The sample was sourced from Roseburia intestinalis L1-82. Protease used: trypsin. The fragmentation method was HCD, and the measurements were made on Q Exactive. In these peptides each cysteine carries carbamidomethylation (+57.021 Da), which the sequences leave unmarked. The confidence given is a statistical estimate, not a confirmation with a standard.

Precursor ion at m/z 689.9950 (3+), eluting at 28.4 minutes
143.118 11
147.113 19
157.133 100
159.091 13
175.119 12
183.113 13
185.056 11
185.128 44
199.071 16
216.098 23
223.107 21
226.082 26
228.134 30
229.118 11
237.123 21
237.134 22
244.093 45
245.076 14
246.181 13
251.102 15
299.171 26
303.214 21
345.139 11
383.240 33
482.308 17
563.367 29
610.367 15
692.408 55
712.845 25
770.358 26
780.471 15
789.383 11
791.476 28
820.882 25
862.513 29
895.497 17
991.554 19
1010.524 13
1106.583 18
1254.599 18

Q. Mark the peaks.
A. 147.11 (y1) | 303.21 (y2) | 563.37 (y4) | 692.41 (y5) | 791.48 (y6) | 862.51 (y7) | 991.55 (y8) | 1106.58 (y9) | 712.85 (y12^2) | 770.36 (y13^2) | 820.88 (y14^2) | 185.13 (b2) | 299.17 (b3) | 157.13 (a2) | 216.10 (internal-NE-CO) | 226.08 (internal-NE-H2O) | 228.13 (internal-LN) | 229.12 (internal-VE) | 244.09 (internal-NE) | 245.08 (internal-DE) | 345.14 (internal-NET)

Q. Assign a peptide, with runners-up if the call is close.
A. ALNETN[+0.9840]GNM[+15.9949]DEAVEFLRK (firm)

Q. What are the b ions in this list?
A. b2 and b3.